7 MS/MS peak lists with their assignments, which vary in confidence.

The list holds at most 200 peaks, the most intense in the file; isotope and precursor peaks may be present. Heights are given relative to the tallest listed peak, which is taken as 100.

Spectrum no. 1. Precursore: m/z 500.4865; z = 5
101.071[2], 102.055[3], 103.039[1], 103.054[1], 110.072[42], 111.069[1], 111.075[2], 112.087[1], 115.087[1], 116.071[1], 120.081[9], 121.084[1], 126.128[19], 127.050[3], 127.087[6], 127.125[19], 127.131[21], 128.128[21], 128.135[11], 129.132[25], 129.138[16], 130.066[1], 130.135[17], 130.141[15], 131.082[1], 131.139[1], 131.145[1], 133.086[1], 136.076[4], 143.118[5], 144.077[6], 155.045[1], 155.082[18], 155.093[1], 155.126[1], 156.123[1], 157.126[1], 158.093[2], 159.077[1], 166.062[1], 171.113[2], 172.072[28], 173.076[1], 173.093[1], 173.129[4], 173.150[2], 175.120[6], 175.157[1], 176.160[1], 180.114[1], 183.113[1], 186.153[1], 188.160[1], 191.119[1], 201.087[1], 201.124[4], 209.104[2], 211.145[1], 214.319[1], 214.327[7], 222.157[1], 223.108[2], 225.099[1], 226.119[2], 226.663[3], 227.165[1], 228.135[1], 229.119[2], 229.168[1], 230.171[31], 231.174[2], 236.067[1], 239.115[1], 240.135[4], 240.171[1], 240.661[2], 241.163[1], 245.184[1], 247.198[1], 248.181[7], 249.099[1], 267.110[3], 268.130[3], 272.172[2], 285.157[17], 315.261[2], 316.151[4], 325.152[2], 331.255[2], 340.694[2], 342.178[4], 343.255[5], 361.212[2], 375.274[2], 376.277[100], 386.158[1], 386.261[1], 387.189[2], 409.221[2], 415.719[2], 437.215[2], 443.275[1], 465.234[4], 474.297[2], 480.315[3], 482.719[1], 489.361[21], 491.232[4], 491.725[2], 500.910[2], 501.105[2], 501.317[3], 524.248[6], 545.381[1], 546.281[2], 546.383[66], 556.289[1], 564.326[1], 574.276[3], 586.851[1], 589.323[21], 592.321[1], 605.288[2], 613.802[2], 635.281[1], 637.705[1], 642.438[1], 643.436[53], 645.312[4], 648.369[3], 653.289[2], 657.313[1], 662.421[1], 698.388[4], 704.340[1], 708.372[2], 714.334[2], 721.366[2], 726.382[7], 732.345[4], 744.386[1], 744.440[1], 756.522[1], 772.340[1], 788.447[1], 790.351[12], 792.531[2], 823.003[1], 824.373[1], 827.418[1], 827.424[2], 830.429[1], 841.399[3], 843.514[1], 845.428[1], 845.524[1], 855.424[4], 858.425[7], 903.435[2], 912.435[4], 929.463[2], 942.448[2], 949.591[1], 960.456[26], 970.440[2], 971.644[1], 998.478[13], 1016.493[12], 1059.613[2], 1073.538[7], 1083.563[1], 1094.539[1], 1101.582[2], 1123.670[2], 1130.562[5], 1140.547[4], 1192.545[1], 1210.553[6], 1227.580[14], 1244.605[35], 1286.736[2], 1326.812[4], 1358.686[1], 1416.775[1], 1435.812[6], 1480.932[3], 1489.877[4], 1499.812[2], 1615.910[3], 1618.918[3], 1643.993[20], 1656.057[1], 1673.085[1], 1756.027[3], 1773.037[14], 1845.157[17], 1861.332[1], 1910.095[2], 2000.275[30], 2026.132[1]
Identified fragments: y1 +K(tmt) = 376.277 | y4 +IFR = 792.531 | y8 = 1480.932 | y9 +Y = 1643.993 | y10 +E = 1773.037 | y11 +H = 1910.095 | b1 +(tmt)-M = 361.212 | b2 +L = 474.297 | b3 +D = 589.323 | b4 +H = 726.382 | b5 +E = 855.424 | y3-NH3 = 662.421 | b10-NH3(2+) = 845.428 | a4 = 698.388 | immonium E = 102.055 | immonium H = 110.072 | immonium R-NH3 = 112.087 | immonium F = 120.081 | immonium Y = 136.076 | intact tag = 230.171 | reporter = 126.128 | reporter = 127.125 | reporter = 127.131 | reporter = 128.128 | reporter = 128.135 | reporter = 129.132 | reporter = 129.138 | reporter = 130.135 | reporter = 130.141 | reporter = 131.139 | reporter = 131.145 | immonium H 13C = 111.075 | immonium F 13C = 121.084 | intact tag 13C = 231.174
Peptide matches:
1) (tmt)-MLDHEYTTK(tmt)EIFRK(tmt) (confidence 99%)
Stretches of unproven order: T7-E10, I11-R13

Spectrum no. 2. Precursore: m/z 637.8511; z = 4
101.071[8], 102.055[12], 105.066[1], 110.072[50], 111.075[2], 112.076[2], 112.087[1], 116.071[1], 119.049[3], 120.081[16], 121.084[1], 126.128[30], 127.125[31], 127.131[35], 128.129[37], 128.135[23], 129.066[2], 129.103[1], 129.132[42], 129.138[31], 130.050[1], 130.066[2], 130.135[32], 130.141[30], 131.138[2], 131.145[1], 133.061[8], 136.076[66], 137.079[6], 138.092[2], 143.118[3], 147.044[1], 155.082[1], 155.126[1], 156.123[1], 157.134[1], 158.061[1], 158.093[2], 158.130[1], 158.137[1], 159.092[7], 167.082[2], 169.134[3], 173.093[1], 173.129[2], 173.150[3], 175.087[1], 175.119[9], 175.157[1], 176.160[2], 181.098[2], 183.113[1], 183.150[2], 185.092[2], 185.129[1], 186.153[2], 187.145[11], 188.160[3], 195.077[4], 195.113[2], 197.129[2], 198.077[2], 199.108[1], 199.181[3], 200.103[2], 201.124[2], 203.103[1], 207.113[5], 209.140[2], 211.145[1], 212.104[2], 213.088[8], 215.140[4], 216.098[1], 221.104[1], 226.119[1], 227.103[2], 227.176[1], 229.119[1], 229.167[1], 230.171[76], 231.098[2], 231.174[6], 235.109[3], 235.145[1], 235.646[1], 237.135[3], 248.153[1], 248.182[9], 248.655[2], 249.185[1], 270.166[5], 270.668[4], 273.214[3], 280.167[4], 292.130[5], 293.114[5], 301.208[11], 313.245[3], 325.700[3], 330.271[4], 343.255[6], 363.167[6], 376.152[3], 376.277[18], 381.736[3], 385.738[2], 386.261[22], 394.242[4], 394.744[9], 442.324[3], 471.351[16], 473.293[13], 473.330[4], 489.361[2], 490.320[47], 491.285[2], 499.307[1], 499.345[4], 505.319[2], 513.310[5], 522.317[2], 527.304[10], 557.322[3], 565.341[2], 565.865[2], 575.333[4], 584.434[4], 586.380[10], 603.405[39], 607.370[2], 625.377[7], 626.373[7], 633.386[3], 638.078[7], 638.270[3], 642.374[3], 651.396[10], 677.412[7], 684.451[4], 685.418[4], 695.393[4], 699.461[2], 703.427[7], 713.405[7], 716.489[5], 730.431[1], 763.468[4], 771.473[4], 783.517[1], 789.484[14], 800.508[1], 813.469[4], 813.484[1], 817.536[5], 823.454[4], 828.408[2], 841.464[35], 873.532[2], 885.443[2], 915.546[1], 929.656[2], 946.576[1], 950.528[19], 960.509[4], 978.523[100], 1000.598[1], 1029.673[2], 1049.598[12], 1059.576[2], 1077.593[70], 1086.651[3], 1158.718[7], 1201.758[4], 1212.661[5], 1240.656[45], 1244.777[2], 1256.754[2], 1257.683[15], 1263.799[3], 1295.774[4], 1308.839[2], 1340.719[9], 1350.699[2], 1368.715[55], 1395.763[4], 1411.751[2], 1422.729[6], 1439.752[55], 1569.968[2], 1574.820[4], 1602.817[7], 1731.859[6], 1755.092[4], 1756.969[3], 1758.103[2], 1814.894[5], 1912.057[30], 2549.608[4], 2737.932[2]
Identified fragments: y1 +N = 133.061 | y2 +K(tmt) = 490.320 | y3 +L = 603.405 | y4 +I = 716.489 | y5 +T = 817.536 | y6 +E = 946.576 | b1 +(tmt)-A = 301.208 | b3 +PE = 527.304 | b4 +V = 626.373 | b5 +S = 713.405 | b6 +Q = 841.464 | b7 +H = 978.523 | b8 +V = 1077.593 | b9 +Y = 1240.656 | b10 +Q = 1368.715 | b11 +A = 1439.752 | b12 +Y = 1602.817 | b13 +E = 1731.859 | y2-NH3 = 473.293 | y3-NH3 = 586.380 | y4-NH3 = 699.461 | y5-NH3 = 800.508 | b5-H2O = 695.393 | b6-H2O = 823.454 | b7-H2O = 960.509 | b8-H2O = 1059.576 | b10-H2O = 1350.699 | b11-NH3 = 1422.729 | b14-H2O = 1814.894 | a1 = 273.214 | a3 = 499.307 | a6 = 813.469 | a7 = 950.528 | a8 = 1049.598 | a9 = 1212.661 | a10 = 1340.719 | a11 = 1411.751 | a12 = 1574.820 | int TI-CO = 187.145 | int TI-H2O = 197.129 | int PE-CO = 199.108 | int IL-CO = 199.181 | int QA = 200.103 | int EV-CO = 201.124 | int ET-CO = 203.103 | int AY-CO = 207.113 | int HV-CO = 209.140 | int ET-H2O = 213.088 | int TI = 215.140 | int SQ = 216.098 | int PE = 227.103 | int IL = 227.176 | int EV = 229.119 | int ET = 231.098 | int AY = 235.109 | int HV = 237.135 | int YQ = 292.130 | int YE = 293.114 | int YQA = 363.167 | int LK(tmt) = 471.351 | int ILK(tmt) = 584.434 | immonium Q = 101.071 | immonium E = 102.055 | immonium H = 110.072 | immonium Y = 136.076 | intact tag = 230.171 | reporter = 126.128 | reporter = 127.125 | reporter = 127.131 | reporter = 128.129 | reporter = 128.135 | reporter = 129.132 | reporter = 129.138 | reporter = 130.135 | reporter = 130.141 | reporter = 131.138 | reporter = 131.145 | immonium H 13C = 111.075 | immonium Y 13C = 137.079 | intact tag 13C = 231.174
Peptide matches:
1) (tmt)-APEVSQHVYQAYETILK(tmt)N (confidence 99%)
Stretches of unproven order: P2-E3

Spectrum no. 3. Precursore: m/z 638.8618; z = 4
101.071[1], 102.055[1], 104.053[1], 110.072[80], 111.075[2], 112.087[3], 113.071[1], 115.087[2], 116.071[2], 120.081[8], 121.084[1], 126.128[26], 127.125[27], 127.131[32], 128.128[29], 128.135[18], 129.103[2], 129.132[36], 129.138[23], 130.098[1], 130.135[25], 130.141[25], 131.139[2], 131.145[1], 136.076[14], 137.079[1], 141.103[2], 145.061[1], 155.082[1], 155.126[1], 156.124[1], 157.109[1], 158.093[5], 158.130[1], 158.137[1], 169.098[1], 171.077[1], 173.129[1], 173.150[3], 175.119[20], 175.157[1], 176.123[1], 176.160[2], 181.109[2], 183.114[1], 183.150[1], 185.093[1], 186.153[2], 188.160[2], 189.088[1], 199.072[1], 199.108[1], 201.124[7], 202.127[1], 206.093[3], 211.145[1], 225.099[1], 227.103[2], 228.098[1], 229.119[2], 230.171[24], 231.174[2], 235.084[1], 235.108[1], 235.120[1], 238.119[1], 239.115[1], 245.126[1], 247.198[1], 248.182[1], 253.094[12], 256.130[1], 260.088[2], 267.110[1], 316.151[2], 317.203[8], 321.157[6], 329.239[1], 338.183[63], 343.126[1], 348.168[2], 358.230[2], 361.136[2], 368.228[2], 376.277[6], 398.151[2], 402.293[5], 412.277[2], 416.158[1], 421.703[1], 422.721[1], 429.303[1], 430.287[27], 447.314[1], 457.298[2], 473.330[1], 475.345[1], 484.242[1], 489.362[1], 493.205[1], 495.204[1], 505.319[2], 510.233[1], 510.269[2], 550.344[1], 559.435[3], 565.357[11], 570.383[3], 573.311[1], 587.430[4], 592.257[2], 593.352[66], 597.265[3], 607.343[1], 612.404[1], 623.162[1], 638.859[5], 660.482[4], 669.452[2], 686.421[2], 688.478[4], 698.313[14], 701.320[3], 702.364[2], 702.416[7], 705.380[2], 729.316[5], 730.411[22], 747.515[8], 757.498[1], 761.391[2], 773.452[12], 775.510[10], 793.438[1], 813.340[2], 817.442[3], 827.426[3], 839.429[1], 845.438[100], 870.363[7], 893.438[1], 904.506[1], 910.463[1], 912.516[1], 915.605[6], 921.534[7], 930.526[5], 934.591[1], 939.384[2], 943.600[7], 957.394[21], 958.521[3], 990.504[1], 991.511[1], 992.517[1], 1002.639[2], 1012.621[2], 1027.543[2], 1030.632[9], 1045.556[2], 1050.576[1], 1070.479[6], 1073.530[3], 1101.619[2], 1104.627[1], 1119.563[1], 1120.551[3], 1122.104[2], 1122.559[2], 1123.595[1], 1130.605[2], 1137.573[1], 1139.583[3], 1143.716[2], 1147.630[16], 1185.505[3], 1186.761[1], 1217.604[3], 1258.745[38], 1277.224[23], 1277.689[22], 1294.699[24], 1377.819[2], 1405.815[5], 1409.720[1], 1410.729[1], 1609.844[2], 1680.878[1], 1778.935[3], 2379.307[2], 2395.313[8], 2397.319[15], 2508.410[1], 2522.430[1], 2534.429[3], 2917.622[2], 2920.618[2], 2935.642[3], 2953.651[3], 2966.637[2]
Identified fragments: y1 +R = 175.119 | y6 = 921.534 | y7 +E = 1050.576 | y8 +P = 1147.630 | y9 +F = 1294.699 | y10 +D = 1409.720 | y12 +SL = 1609.844 | y13 +A = 1680.878 | b1 +(tmt)-K(tmt) = 587.430 | b2 +T = 688.478 | b3 +S = 775.510 | b5 +PA = 943.600 | b6 +S = 1030.632 | b7 +L = 1143.716 | b8 +D = 1258.745 | b9 +F = 1405.815 | y1-H2O = 157.109 | y1-NH3 = 158.093 | y2-NH3 = 245.126 | y6-NH3 = 904.506 | y8-NH3 = 1130.605 | b3-H2O = 757.498 | b6-H2O = 1012.621 | a1 = 559.435 | a2 = 660.482 | a3 = 747.515 | a5 = 915.605 | a6 = 1002.639 | a9 = 1377.819 | int SPA-H2O = 238.119 | int SPA = 256.130 | int SLD = 316.151 | int PASLD = 484.242 | immonium Q = 101.071 | immonium E = 102.055 | immonium R-NH3 = 112.087 | immonium F = 120.081 | intact tag = 230.171 | reporter = 126.128 | reporter = 127.125 | reporter = 127.131 | reporter = 128.128 | reporter = 128.135 | reporter = 129.132 | reporter = 129.138 | reporter = 130.135 | reporter = 130.141 | reporter = 131.139 | reporter = 131.145 | immonium F 13C = 121.084 | y1 13C = 176.123 | intact tag 13C = 231.174 | y10 13C = 1410.729
Peptide matches:
1) (tmt)-K(tmt)TSPASLDFPESQK(tmt)SSR (confidence 99%)
Stretches of unproven order: S12-S16

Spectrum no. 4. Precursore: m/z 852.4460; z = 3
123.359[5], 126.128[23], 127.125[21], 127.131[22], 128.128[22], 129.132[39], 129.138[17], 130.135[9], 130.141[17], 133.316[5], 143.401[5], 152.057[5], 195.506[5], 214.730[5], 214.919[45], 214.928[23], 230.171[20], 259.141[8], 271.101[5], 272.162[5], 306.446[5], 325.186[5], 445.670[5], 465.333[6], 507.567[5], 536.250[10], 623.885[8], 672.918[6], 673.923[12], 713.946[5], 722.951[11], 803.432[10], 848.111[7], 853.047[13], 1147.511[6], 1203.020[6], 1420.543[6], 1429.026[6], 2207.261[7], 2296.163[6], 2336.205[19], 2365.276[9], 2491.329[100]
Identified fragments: y4 = 536.250 | b9(2+) = 672.918 | y2-NH3 = 259.141 | y10-CH4SO = 1147.511 | b10-NH3(2+) = 713.946 | intact tag = 230.171 | reporter = 126.128 | reporter = 127.125 | reporter = 127.131 | reporter = 128.128 | reporter = 129.132 | reporter = 129.138 | reporter = 130.135 | reporter = 130.141
Peptide matches:
1) (ac)-SK(tmt)K(tmt)ISGGSVVEM(ox)QGDEMTR (confidence 60%)

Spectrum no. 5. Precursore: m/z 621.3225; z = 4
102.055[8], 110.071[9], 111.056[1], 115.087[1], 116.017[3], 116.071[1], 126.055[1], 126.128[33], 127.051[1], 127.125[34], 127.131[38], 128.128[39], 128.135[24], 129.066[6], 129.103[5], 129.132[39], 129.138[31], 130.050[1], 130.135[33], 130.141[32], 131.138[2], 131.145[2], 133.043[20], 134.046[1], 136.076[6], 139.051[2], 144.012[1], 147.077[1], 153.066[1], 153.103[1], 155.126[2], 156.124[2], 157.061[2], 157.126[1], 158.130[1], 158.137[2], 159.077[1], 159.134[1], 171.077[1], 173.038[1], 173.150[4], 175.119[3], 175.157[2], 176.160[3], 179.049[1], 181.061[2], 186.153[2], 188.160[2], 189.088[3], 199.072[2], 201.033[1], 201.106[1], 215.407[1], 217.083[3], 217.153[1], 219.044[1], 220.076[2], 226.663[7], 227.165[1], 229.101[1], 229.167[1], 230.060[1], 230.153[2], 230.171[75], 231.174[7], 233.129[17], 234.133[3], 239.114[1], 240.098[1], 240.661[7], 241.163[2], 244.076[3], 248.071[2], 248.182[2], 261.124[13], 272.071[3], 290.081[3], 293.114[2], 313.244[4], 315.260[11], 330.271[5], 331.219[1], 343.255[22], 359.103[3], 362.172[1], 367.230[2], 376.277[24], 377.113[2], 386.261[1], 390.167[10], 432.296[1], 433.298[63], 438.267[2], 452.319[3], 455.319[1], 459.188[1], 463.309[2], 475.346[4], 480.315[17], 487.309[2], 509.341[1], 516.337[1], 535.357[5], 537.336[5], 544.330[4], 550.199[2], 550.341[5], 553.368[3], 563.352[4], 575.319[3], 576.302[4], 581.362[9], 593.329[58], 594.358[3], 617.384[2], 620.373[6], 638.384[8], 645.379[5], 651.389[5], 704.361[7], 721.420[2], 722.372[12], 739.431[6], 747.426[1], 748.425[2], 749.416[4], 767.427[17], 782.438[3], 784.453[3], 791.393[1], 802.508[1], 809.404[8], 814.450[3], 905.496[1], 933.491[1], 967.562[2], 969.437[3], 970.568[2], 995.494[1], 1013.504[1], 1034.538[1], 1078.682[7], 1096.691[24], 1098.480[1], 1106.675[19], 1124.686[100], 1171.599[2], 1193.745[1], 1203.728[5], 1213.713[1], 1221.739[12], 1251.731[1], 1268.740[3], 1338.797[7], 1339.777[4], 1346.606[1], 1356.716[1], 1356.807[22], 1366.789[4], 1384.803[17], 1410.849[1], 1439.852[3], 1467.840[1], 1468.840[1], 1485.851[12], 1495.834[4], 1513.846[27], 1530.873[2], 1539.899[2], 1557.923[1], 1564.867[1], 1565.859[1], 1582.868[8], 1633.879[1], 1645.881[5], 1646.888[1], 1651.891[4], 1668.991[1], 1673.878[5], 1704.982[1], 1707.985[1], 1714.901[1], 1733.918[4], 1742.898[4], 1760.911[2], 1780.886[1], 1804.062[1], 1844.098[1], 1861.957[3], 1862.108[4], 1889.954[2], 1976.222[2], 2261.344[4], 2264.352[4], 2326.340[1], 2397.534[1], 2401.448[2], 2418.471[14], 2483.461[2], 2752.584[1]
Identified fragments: y1 +K(tmt) = 376.277 | y2 +G = 433.298 | y2(2+) = 217.153 | y3 +C(cam) = 593.329 | y4 +E = 722.372 | y5 +S = 809.404 | y6 +C(cam) = 969.437 | y7 +E = 1098.480 | b1 +(tmt)-I = 343.255 | b2 +H = 480.315 | b2(2+) = 240.661 | b3 +T = 581.362 | b4 +G = 638.384 | b5 +E = 767.427 | b6 +K(tmt) = 1124.686 | b7 +P = 1221.739 | b8 +Y = 1384.803 | b9 +E = 1513.846 | b10 +C(cam) = 1673.878 | b11 +S = 1760.911 | b12 +E = 1889.954 | y3-H2O = 575.319 | y3-NH3 = 576.302 | y4-H2O = 704.361 | y5-H2O = 791.393 | b3-H2O = 563.352 | b5-H2O = 749.416 | b6-H2O = 1106.675 | b7-H2O = 1203.728 | b8-H2O = 1366.789 | b9-H2O = 1495.834 | b9-H2O(2+) = 748.425 | b11-H2O = 1742.898 | a1 = 315.260 | a2 = 452.319 | a3 = 553.368 | a5 = 739.431 | a6 = 1096.691 | a7 = 1193.745 | a8 = 1356.807 | a9 = 1485.851 | a10 = 1645.881 | a12 = 1861.957 | int TG = 159.077 | int SE-CO = 189.088 | int SE-H2O = 199.072 | int SE = 217.083 | int C(cam)S-CO = 220.076 | int C(cam)S-H2O = 230.060 | int PY-CO = 233.129 | int HT = 239.114 | int C(cam)S = 248.071 | int PY = 261.124 | int EC(cam)-H2O = 272.071 | int EC(cam) = 290.081 | int YE = 293.114 | int EC(cam)S-H2O = 359.103 | int EC(cam)S = 377.113 | int PYE = 390.167 | int K(tmt)P = 455.319 | int EK(tmt) = 487.309 | int GEK(tmt) = 544.330 | int PYEC(cam) = 550.199 | int TGEK(tmt) = 645.379 | int EK(tmt)PY = 747.426 | immonium E = 102.055 | immonium H = 110.071 | immonium C(cam) = 133.043 | immonium Y = 136.076 | intact tag = 230.171 | reporter = 126.128 | reporter = 127.125 | reporter = 127.131 | reporter = 128.128 | reporter = 128.135 | reporter = 129.132 | reporter = 129.138 | reporter = 130.135 | reporter = 130.141 | reporter = 131.138 | reporter = 131.145 | immonium C(cam) 13C = 134.046 | intact tag 13C = 231.174 | int PY-CO 13C = 234.133 | b2(2+) 13C = 241.163 | a10 13C = 1646.888
Peptide matches:
1) (tmt)-IHTGEK(tmt)PYEC(cam)SEC(cam)GK(tmt) (confidence 90%)
2) (tmt)-LHTGEK(tmt)PYEC(cam)SEC(cam)GK(tmt) (confidence 10%)
Stretches of unproven order: none

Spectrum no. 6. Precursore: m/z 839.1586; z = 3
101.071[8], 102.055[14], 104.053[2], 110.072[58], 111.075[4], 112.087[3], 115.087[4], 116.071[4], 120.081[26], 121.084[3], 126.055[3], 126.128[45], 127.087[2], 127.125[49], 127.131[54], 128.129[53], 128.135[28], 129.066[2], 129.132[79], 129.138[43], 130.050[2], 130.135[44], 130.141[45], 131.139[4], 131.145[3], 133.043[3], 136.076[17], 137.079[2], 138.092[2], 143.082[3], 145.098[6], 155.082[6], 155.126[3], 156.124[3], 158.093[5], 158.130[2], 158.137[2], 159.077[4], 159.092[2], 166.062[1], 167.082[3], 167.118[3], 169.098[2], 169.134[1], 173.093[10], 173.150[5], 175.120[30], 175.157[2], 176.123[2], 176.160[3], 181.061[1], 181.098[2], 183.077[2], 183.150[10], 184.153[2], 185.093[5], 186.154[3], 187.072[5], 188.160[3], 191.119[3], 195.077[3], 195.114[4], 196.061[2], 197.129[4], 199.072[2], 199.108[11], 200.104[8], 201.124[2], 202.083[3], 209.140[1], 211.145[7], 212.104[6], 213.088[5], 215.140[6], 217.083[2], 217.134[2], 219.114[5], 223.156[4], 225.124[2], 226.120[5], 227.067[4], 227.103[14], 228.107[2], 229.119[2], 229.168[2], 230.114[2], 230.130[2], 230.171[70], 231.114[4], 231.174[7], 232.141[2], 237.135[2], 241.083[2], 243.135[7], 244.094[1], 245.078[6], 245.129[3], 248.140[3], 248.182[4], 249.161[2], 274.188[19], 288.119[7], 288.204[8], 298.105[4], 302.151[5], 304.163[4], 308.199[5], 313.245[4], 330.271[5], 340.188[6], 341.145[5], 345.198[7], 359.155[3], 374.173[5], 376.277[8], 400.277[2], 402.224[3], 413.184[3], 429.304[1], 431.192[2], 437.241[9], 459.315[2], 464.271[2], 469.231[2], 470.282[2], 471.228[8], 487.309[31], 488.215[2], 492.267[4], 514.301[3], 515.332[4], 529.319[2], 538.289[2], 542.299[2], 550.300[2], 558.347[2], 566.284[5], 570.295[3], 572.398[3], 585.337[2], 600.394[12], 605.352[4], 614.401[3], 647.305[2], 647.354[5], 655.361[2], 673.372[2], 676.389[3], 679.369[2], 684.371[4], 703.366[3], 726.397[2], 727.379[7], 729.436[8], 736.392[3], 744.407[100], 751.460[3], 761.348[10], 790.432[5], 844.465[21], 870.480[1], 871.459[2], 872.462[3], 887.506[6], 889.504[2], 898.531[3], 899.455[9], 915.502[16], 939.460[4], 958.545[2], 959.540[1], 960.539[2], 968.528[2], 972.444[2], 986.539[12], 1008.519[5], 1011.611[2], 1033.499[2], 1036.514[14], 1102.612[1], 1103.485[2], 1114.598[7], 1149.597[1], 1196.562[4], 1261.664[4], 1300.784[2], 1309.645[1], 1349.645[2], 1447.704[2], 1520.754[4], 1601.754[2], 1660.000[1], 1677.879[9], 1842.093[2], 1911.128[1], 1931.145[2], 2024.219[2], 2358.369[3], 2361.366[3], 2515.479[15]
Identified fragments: y1 +R = 175.120 | y2 +E = 304.163 | y4 +PI = 514.301 | y5 +A = 585.337 | y10 = 1300.784 | y18 = 1911.128 | y19 +L = 2024.219 | b1 +(tmt)-D = 345.198 | b2 +F = 492.267 | b3 +L = 605.352 | b4 +A = 676.389 | b6 +GG = 790.432 | b7 +V = 889.504 | b8 +A = 960.539 | b10 +AA = 1102.612 | b13 +ISK(tmt) = 1660.000 | b16 +TAV = 1931.145 | y1-NH3 = 158.093 | a2 = 464.271 | parent = 2515.479 | immonium E = 102.055 | immonium R-NH3 = 112.087 | immonium F = 120.081 | intact tag = 230.171 | reporter = 126.128 | reporter = 127.125 | reporter = 127.131 | reporter = 128.129 | reporter = 128.135 | reporter = 129.132 | reporter = 129.138 | reporter = 130.135 | reporter = 130.141 | reporter = 131.139 | reporter = 131.145 | immonium F 13C = 121.084 | y1 13C = 176.123 | intact tag 13C = 231.174
Peptide matches:
1) (tmt)-DFLAGGVAAAISK(tmt)TAVAPIER (confidence 90%)
Stretches of unproven order: S12-K13, T14-V16, P18-I19

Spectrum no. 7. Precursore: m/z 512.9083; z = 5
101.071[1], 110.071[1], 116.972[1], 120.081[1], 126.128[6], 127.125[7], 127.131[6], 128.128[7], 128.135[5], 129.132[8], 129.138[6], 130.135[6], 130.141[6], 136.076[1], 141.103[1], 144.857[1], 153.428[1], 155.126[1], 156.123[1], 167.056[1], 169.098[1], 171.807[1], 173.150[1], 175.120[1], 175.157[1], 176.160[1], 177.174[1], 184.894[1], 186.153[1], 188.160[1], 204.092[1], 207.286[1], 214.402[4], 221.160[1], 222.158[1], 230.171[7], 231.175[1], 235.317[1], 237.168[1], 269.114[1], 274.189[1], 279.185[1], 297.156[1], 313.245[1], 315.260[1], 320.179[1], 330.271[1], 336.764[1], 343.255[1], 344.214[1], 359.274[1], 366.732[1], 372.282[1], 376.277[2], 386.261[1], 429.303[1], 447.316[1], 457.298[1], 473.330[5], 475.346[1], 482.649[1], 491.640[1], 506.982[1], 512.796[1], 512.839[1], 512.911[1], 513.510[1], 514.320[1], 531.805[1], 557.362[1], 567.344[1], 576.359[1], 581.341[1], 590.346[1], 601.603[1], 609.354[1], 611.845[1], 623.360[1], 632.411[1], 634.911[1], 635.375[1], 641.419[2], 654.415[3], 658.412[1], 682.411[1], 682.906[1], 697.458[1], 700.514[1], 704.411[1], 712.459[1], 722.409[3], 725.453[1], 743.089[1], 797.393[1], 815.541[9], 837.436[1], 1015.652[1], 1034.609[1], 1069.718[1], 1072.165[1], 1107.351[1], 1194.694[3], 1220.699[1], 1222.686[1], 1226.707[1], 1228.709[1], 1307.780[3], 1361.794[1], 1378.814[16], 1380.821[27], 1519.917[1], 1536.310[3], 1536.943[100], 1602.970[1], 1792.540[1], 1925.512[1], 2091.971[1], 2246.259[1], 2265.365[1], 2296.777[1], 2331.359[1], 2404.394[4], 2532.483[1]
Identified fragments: y1 +K(tmt) = 376.277 | y2 +A = 447.316 | y3 +E = 576.359 | y4(2+) +R = 366.732 | y7(2+) +K(tmt)PE = 658.412 | b7(2+) = 623.360 | b8 +K(tmt) = 1602.970 | b9(3+) +P = 567.344 | y2-H2O = 429.303 | parent(5+) = 512.911 | intact tag = 230.171 | reporter = 126.128 | reporter = 127.125 | reporter = 127.131 | reporter = 128.128 | reporter = 128.135 | reporter = 129.132 | reporter = 129.138 | reporter = 130.135 | reporter = 130.141 | intact tag 13C = 231.175
Peptide matches:
1) (tmt)-TVK(tmt)EEAEK(tmt)PEREAK(tmt) (confidence 60%)

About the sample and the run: Sample organism: Homo sapiens. Enzymatic digestion was performed using trypsin. The experiment used Q Exactive HF-X as its mass spectrometer. Where isotope peaks gave a fragment's charge, it was converted to its singly charged m/z.